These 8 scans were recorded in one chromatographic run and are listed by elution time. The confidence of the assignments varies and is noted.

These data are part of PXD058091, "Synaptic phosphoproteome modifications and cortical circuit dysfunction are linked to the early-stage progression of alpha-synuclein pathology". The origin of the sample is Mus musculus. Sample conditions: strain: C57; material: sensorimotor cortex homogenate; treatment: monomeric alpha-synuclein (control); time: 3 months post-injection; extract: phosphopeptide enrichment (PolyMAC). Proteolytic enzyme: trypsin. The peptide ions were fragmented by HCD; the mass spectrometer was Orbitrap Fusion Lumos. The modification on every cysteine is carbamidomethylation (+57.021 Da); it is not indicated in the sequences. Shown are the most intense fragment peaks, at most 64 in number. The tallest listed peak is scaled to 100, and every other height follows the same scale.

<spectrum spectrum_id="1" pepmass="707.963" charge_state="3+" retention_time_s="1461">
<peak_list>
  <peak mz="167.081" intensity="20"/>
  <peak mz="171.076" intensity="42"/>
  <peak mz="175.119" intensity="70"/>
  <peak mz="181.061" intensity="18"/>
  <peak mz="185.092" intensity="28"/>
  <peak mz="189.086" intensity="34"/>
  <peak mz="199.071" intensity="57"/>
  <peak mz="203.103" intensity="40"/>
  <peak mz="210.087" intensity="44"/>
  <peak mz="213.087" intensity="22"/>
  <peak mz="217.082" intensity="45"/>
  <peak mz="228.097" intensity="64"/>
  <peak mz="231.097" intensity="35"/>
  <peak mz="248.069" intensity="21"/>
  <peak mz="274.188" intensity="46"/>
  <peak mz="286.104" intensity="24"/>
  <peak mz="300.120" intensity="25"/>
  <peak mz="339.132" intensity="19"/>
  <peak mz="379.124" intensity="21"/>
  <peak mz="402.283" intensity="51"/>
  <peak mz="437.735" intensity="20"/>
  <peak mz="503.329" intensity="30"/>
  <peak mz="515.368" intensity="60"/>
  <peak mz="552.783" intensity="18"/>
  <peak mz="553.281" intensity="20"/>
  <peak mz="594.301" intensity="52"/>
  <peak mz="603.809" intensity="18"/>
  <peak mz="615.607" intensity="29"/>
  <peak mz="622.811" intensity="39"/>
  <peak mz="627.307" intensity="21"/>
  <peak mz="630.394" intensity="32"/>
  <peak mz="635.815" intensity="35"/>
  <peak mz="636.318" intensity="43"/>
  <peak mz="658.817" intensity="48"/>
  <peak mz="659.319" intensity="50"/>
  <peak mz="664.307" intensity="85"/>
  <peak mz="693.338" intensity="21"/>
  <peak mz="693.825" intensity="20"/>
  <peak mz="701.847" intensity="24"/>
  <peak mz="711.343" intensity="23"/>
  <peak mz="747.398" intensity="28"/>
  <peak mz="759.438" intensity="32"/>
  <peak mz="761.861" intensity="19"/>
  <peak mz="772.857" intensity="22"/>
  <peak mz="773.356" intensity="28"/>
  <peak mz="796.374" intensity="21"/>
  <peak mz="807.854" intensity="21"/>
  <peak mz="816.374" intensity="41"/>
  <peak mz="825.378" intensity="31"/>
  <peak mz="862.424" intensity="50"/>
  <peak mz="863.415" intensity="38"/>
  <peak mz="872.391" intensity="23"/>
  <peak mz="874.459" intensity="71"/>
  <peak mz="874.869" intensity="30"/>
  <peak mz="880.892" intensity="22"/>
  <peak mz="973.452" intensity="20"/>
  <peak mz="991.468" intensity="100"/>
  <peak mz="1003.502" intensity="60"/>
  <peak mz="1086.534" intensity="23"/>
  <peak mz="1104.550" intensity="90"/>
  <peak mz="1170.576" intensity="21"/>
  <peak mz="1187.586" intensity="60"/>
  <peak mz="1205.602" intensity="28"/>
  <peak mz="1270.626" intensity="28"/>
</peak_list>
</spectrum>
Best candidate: GSTESCNT(+79.97)TTEDEDLKVR [low, 45%]; alternatively GSTES(+79.97)CNTTTEDEDLKVR [very low, 25%]; alternatively GSTESCNTT(+79.97)TEDEDLKVR [very low, 25%]
Marked peaks for the first candidate:
175.119: y1
274.188: y2
402.283: y3
515.368: y4
630.394: y5
759.438: y6
874.459: y7
437.735: y7^2
1003.502: y8
1104.550: y9
552.783: y9^2
1205.602: y10
1086.534: y9-18
1187.586: y10-18
594.301: y10-18^2
701.847: y12-98^2
825.378: y14-98^2
228.097: b3-18
553.281: y9^2 isotope

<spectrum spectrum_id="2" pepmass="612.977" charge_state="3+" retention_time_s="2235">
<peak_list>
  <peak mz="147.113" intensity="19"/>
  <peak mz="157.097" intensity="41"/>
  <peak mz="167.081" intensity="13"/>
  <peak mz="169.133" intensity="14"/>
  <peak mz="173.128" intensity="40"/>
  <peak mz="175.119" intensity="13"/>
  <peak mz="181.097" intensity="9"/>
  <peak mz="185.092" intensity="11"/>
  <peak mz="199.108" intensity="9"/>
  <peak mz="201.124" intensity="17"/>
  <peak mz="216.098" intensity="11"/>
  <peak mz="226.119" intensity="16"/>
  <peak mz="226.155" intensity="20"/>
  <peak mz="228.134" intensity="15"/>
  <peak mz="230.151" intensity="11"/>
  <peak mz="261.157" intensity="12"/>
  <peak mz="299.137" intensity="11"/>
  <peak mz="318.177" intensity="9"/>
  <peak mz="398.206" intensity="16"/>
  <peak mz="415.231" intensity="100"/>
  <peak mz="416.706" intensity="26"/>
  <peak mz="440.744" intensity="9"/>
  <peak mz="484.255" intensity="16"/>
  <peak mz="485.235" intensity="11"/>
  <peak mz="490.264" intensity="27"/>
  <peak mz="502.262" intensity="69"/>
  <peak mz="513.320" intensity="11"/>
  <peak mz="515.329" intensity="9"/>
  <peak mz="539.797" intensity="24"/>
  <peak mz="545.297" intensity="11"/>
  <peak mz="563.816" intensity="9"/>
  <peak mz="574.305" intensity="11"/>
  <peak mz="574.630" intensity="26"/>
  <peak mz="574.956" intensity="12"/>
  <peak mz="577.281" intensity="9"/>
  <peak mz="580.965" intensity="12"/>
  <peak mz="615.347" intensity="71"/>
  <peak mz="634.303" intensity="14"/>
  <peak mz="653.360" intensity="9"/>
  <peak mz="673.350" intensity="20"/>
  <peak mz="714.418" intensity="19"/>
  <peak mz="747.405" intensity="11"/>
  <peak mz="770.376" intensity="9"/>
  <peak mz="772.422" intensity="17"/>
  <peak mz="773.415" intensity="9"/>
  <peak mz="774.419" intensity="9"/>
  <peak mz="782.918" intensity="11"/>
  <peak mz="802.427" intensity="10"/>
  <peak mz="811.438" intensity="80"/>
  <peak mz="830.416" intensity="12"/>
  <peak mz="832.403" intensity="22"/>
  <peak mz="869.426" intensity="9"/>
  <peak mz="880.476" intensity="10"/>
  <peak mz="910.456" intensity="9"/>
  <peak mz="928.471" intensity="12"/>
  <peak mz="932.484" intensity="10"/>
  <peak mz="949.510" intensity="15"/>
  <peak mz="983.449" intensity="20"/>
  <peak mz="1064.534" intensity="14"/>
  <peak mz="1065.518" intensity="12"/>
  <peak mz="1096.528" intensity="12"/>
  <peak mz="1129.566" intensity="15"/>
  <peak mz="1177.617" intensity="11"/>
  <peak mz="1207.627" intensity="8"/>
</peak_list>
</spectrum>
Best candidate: VGASTKLDSS(+79.97)PVLSPGNK [fairly high, 85%]; alternatively VGASTKLDS(+79.97)SPVLSPGNK [very low, 10%]
Residues whose order the peaks leave open: S4-D8, S9-P11
Marked peaks for the first candidate:
147.113: y1
261.157: y2
318.177: y3
415.231: y4
502.262: y5
615.347: y6
714.418: y7
869.426: y17^2
157.097: b2
228.134: b3
772.422: b8
484.255: y5-18
485.235: y5-17
440.744: y9-98^2
832.403: y16-17^2
398.206: b5-18
928.471: b10-98
167.081: int. SP-18
173.128: int. LS-28
185.092: int. SP
201.124: int. LS
216.098: int. GAS
230.151: int. TK

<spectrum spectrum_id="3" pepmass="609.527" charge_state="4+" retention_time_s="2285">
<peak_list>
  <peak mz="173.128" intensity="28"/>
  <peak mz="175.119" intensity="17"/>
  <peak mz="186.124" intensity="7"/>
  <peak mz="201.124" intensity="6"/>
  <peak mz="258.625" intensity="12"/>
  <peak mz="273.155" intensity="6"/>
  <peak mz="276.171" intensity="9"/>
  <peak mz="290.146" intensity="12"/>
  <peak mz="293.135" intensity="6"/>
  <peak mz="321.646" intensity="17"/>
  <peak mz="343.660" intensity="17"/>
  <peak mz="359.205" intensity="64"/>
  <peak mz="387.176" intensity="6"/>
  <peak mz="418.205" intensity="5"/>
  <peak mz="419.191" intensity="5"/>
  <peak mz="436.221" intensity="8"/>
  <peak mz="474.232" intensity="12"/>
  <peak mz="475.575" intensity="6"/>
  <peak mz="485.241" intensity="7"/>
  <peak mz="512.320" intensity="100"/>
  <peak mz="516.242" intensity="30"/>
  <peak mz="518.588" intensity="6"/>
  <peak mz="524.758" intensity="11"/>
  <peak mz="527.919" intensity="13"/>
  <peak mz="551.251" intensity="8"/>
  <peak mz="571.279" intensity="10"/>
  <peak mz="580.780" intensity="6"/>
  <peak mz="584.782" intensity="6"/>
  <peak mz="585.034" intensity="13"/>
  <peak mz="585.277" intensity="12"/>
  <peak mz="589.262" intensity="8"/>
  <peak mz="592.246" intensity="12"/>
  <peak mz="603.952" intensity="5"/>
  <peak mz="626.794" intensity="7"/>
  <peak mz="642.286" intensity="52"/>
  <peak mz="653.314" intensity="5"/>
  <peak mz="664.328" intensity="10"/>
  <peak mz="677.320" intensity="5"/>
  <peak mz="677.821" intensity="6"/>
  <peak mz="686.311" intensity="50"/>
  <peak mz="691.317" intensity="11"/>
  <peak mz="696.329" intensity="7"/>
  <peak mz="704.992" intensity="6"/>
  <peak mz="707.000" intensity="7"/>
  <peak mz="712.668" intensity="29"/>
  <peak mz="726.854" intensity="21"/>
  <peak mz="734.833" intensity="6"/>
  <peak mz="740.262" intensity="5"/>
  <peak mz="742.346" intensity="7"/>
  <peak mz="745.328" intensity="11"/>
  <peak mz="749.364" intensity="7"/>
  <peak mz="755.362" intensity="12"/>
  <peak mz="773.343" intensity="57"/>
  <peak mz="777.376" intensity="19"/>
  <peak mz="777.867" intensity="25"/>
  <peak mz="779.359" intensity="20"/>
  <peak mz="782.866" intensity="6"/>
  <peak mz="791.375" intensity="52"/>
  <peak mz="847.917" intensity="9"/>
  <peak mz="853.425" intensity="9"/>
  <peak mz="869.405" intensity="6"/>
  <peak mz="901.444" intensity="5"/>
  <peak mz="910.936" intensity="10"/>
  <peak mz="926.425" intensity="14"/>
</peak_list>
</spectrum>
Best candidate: SLHRPFDDREAQELGS(+79.97)PEDR via the M+1 peak [fairly high, 90%]
Residues whose order the peaks leave open: S1-L2, H3-D7, D8-Q12, G15-S16
Marked peaks:
175.119: y1
290.146: y2
419.191: y3
516.242: y4
258.625: y4^2
740.262: y6
745.328: y18^3
201.124: b2
853.425: b7
726.854: b12^2
791.375: b13^2
527.919: b13^3
847.917: b14^2
293.135: y5-98^2
642.286: y6-98
321.646: y6-98^2
755.362: y7-98
742.346: y13-98^2
782.866: b13-17^2
910.936: b16-98^2
173.128: a2
584.782: p-98^4
585.034: p-98^4 isotope
Likely interfering peptide: SGKYDLDFKSPDDPSR (3+), giving b3 273.155, y3 359.205, b4 436.221, y4 474.232, y5 589.262, b6 664.328, y6 686.311, y7 773.343, b7 779.359, y8 901.444, b8 926.425

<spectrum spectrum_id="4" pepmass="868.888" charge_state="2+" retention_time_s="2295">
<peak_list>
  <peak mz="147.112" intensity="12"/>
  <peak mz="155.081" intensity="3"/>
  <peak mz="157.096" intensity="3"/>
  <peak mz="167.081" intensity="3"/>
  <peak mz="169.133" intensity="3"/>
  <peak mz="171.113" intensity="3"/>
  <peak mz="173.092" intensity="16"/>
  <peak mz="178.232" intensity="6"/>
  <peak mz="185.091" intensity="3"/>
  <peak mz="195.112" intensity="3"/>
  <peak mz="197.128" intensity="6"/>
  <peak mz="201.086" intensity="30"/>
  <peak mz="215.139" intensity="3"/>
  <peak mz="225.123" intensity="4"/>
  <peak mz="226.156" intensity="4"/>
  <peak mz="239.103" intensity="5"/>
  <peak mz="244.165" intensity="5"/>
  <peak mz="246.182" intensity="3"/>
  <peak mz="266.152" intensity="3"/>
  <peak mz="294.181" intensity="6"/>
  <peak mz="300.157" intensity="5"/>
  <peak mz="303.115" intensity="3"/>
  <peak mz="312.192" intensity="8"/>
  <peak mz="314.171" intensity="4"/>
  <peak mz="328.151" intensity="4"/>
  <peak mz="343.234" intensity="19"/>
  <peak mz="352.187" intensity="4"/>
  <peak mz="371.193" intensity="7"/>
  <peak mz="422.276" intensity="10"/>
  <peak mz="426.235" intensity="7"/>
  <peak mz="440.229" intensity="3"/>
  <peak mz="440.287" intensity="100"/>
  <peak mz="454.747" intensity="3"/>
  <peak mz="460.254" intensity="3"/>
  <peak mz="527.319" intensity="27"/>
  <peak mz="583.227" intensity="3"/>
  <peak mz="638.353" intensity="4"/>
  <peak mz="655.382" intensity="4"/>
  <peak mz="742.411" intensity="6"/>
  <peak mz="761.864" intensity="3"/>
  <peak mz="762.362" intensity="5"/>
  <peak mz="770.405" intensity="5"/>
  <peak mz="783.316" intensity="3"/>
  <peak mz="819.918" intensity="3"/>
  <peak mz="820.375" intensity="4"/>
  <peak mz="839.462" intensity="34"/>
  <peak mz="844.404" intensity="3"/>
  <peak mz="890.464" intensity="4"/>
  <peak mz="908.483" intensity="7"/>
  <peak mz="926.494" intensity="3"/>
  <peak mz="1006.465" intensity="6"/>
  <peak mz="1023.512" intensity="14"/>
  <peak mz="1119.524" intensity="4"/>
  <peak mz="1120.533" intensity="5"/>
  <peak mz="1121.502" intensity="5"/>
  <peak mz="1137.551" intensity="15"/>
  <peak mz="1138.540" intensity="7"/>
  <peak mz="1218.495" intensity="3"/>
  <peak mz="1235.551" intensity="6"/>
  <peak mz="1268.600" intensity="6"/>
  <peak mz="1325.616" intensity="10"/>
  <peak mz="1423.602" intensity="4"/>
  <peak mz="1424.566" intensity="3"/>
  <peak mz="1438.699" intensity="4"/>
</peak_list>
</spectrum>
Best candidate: AELGMNDS(+79.97)PSQSPPVK [high, 99%]
Residues whose order the peaks leave open: A1-E2
Marked peaks:
147.112: y1
246.182: y2
343.234: y3
440.287: y4
527.319: y5
655.382: y6
742.411: y7
839.462: y8
1006.465: y9
1121.502: y10
1235.551: y11
1423.602: y13
201.086: b2
314.171: b3
371.193: b4
422.276: y4-18
638.353: y6-17
908.483: y9-98
454.747: y9-98^2
1023.512: y10-98
1137.551: y11-98
1218.495: y11-17
1268.600: y12-98
1325.616: y13-98
1438.699: y14-98
173.092: a2
157.096: int. PS-28
167.081: int. PS-18
169.133: int. PV-28
171.113: int. LG
185.091: int. PS
195.112: int. PP
197.128: int. PV
294.181: int. PPV
300.157: int. ELG
303.115: int. GMN

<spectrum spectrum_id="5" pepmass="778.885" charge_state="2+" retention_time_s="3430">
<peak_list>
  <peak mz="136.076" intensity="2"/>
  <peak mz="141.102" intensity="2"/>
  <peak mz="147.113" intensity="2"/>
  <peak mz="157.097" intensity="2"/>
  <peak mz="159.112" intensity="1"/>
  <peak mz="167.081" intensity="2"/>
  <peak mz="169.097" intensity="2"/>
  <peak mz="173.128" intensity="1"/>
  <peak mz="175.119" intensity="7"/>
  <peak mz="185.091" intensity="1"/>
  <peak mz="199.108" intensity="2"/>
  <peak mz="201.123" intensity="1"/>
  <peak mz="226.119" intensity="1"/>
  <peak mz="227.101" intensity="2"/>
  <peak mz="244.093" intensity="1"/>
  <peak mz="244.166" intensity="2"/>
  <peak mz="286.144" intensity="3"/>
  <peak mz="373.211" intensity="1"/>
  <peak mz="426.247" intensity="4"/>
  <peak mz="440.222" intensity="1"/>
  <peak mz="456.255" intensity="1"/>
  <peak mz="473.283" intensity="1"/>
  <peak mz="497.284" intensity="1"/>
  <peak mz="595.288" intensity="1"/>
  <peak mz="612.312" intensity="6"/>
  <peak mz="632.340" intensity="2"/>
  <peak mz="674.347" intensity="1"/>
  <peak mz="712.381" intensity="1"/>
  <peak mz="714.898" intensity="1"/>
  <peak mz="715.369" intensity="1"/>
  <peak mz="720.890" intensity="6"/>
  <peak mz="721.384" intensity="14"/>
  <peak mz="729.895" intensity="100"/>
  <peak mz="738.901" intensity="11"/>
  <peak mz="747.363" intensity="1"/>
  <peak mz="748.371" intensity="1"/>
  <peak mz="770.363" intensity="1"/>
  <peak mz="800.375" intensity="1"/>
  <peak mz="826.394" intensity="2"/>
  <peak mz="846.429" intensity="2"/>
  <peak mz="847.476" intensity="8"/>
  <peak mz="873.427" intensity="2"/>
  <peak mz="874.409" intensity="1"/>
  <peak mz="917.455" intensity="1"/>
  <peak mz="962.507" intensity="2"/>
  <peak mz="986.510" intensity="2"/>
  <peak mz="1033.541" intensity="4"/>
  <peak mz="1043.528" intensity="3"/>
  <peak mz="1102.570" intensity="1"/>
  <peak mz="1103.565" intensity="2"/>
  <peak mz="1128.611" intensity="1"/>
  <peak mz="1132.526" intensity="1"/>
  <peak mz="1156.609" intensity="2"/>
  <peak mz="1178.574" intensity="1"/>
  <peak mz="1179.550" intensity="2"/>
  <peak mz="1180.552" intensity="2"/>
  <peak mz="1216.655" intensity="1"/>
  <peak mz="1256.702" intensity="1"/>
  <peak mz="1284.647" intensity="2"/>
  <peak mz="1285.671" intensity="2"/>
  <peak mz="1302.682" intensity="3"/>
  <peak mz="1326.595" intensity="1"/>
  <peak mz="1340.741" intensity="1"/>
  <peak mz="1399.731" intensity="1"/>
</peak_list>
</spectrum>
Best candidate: RSLS(+79.97)ADNFIGIQR [fairly high, 85%]; alternatively RS(+79.97)LSADNFIGIQR [very low, 15%]
Residues whose order the peaks leave open: R1-S4, N7-I9, G10-Q12
Marked peaks for the first candidate:
175.119: y1
473.283: y4
847.476: y7
962.507: y8
1033.541: y9
456.255: y4-17
1102.570: y10-98
1302.682: y12-98
426.247: b4-98
497.284: b5-98
612.312: b6-98
873.427: b8-98
986.510: b9-98
1043.528: b10-98
1156.609: b11-98
729.895: p-98^2
770.363: p-17^2
173.128: int. SL-28
201.123: int. SL
1103.565: y10-98 isotope

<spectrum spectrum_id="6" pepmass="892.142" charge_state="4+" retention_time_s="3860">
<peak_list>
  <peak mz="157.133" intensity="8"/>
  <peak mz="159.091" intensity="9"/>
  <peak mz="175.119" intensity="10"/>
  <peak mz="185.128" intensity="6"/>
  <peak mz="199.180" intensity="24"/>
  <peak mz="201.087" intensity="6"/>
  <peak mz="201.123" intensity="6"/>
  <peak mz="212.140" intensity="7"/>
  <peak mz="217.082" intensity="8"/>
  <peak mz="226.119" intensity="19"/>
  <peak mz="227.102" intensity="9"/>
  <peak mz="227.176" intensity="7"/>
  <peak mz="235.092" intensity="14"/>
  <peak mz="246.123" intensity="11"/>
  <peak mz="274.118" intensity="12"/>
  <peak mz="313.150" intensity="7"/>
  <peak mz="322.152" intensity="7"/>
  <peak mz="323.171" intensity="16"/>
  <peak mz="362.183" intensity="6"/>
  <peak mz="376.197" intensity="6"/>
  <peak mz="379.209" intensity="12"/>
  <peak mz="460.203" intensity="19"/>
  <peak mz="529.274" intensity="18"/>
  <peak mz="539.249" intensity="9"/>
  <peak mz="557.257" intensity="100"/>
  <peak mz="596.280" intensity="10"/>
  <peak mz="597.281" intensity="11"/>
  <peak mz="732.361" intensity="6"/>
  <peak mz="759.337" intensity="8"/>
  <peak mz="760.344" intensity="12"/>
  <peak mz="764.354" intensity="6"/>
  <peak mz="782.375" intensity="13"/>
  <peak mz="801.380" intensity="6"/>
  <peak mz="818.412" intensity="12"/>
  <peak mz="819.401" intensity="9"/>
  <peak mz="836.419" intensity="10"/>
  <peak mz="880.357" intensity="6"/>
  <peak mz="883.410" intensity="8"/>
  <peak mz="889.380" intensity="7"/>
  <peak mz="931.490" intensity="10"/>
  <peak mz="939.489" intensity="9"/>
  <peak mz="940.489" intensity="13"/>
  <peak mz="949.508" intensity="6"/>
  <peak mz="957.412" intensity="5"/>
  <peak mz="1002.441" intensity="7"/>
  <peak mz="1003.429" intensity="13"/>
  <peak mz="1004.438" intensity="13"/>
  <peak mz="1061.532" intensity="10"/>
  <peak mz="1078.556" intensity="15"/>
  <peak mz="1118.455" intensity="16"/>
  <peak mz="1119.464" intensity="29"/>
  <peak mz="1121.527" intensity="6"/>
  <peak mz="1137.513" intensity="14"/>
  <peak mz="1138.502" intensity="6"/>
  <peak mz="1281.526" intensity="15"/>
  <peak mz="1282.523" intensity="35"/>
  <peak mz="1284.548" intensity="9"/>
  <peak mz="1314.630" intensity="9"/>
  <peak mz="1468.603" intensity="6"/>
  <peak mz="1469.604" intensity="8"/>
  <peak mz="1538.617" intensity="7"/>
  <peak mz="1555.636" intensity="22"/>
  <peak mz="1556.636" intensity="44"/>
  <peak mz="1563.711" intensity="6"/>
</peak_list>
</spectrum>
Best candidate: QLHIEGASLELSDDDTESKTS(+79.97)DVNDTQPPQSE [very low, 25%]; alternatively QLHIEGASLELSDDDTESKTSDVNDT(+79.97)QPPQSE [very low, 15%]; alternatively QLHIEGASLELSDDDTESKT(+79.97)SDVNDTQPPQSE [very low, 15%]; alternatively QLHIEGASLELS(+79.97)DDDTESKTSDVNDTQPPQSE [very low, 15%]
Marked peaks for the first candidate:
235.092: y2
460.203: y4
557.257: y5
379.209: b3
836.419: b8
949.508: b9
1078.556: b10
217.082: y2-18
539.249: y5-18
764.354: y14-98^2
362.183: b3-17
732.361: b7-17
818.412: b8-18
819.401: b8-17
931.490: b9-18
1061.532: b10-17
313.150: int. PQS
323.171: int. QPP

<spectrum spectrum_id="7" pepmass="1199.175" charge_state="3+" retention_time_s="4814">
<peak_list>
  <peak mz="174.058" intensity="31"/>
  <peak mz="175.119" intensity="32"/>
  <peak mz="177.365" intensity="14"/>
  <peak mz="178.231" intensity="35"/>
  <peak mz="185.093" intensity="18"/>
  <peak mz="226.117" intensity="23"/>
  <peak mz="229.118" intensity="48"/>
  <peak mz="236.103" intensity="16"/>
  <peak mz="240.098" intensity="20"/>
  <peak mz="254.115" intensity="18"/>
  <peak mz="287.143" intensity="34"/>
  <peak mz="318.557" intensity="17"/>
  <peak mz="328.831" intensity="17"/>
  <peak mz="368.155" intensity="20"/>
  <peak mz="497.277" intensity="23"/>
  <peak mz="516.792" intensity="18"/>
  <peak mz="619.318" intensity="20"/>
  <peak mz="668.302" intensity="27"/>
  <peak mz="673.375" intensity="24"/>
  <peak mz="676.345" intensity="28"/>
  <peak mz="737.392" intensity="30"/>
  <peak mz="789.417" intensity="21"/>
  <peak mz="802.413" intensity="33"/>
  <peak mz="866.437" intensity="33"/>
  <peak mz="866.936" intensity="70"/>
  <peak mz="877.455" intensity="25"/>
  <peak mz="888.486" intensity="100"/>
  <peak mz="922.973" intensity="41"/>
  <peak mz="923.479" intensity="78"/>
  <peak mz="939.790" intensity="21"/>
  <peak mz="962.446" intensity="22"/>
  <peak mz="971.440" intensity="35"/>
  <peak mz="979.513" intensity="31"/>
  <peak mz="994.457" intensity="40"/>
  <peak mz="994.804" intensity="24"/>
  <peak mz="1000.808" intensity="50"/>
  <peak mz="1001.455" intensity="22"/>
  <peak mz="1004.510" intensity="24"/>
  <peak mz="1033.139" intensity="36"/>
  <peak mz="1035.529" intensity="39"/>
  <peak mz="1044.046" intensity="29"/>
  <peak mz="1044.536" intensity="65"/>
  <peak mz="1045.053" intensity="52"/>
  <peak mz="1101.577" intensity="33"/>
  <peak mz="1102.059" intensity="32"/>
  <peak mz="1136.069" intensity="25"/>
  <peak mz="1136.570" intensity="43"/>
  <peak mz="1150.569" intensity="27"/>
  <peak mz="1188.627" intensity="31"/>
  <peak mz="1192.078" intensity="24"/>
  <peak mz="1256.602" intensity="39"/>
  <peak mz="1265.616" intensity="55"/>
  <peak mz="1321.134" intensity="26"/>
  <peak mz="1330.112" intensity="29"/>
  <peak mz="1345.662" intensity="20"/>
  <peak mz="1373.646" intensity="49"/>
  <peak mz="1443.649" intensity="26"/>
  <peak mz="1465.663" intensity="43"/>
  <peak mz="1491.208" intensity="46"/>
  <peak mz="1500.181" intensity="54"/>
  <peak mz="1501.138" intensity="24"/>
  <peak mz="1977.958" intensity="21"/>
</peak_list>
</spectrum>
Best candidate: (+42.01)-MLDPS(+79.97)SSEEES(+79.97)DEILEEERGKDVLGSAASGAR [low, 45%]; alternatively (+42.01)-MLDPSSS(+79.97)EEES(+79.97)DEILEEERGKDVLGSAASGAR [very low, 20%]; alternatively (+42.01)-MLDPSS(+79.97)SEEES(+79.97)DEILEEERGKDVLGSAASGAR [very low, 20%]; alternatively (+42.01)-MLDPS(+79.97)SS(+79.97)EEESDEILEEERGKDVLGSAASGAR [very low, 5%]
Marked peaks for the first candidate:
175.119: y1
619.318: y7
676.345: y8
789.417: y9
888.486: y10
1188.627: y13
737.392: y15^2
866.437: y17^2
922.973: y18^2
979.513: y19^2
1044.046: y20^2
1465.663: y27^2
174.058: b1
287.143: b2
1035.529: y20-17^2
1136.069: y22-98^2
1500.181: y28-98^2
923.479: y18^2 isotope
1136.570: y22-98^2 isotope

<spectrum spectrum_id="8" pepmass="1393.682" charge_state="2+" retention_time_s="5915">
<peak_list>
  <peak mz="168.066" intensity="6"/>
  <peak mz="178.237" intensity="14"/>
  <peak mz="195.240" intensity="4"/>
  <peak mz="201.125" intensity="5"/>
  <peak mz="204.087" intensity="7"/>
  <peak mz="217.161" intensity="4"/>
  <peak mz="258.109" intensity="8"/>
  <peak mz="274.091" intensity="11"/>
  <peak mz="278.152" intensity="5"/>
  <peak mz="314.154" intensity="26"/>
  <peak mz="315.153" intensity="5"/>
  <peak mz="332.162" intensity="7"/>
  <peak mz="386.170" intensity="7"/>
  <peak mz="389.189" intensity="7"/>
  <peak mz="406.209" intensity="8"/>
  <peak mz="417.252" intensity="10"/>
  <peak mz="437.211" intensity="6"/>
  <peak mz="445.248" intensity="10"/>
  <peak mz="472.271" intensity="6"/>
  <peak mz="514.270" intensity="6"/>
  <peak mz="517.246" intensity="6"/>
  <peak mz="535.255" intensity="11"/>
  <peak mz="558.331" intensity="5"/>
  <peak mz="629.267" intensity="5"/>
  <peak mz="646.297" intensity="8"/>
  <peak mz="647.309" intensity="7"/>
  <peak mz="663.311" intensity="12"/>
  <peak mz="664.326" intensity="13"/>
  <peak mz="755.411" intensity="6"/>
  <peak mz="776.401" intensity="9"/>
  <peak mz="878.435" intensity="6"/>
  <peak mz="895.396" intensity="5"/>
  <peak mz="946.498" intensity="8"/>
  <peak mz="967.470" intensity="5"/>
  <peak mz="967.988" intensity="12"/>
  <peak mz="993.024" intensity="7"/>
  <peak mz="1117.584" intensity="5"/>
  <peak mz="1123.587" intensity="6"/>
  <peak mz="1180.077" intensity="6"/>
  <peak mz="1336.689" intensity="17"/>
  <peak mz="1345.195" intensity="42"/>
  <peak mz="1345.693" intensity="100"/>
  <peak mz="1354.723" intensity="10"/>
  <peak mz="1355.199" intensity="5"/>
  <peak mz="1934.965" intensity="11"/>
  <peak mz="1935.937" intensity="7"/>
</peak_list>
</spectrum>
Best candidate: VTMILQS(+79.97)PSFREELEGLIQEQMK [fairly high, 85%]; alternatively VTMILQSPS(+79.97)FREELEGLIQEQMK [very low, 10%]
Residues whose order the peaks leave open: V1-T2, Q6-E15, G16-L17, M22-K23
Marked peaks for the first candidate:
278.152: y2
406.209: y3
535.255: y4
663.311: y5
776.401: y6
946.498: y8
201.125: b2
332.162: b3
445.248: b4
558.331: b5
389.189: y3-17
517.246: y4-18
314.154: b3-18
755.411: b7-98
417.252: a4